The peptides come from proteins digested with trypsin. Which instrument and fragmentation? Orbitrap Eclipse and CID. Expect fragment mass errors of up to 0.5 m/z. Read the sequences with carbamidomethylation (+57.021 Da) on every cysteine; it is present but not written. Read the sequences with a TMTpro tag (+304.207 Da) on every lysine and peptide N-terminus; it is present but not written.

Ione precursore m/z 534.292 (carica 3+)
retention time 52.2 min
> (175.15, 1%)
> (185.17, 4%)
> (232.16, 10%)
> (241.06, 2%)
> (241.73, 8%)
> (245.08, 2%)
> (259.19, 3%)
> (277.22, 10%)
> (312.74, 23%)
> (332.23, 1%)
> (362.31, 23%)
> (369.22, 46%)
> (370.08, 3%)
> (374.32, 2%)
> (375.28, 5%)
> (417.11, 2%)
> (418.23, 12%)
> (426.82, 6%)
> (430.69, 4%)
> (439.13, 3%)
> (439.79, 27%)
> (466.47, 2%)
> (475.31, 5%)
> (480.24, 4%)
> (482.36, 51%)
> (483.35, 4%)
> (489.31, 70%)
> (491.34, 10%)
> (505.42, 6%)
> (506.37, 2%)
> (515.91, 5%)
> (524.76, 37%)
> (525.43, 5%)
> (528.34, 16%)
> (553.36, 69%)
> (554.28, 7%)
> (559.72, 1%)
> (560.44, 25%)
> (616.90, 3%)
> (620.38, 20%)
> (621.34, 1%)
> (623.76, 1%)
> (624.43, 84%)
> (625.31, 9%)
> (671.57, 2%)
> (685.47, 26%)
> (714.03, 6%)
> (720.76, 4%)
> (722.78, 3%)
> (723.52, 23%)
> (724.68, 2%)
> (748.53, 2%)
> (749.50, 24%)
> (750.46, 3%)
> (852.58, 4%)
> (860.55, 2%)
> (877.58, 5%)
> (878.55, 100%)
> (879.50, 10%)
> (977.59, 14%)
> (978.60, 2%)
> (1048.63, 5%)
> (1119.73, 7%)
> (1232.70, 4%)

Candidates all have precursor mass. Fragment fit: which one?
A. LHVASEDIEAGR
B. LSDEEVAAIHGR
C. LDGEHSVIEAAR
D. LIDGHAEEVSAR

Answer: B
Count of matched b and y ions: 7 for A, 26 for B, 5 for C and 3 for D.

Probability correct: 99%
Matched peaks: 175.15 -> y1, 185.17 -> y3++, 232.16 -> y2, 241.73 -> y4++, 277.22 -> y5++, 312.74 -> y6++, 362.31 -> y7++, 369.22 -> y3, 370.08 -> y3 isotope, 426.82 -> y8++, 439.79 -> b5++, 482.36 -> y4, 483.35 -> y4 isotope, 489.31 -> b6++, 491.34 -> y9++, 505.42 -> b2, 506.37 -> b2 isotope, 515.91 -> b7-H2O++, 524.76 -> b7++, 528.34 -> precursor-H2O+++, 553.36 -> y5, 554.28 -> y5 isotope, 560.44 -> b8++, 616.90 -> b9++, 620.38 -> b3, 621.34 -> b3 isotope, 624.43 -> y6, 625.31 -> y6 isotope, 685.47 -> b10++, 714.03 -> b11++, 723.52 -> y7, 724.68 -> y7 isotope, 749.50 -> b4, 750.46 -> b4 isotope, 852.58 -> y8, 860.55 -> b5-H2O, 878.55 -> b5, 879.50 -> b5 isotope, 977.59 -> b6, 978.60 -> b6 isotope, 1048.63 -> b7, 1119.73 -> b8, 1232.70 -> b9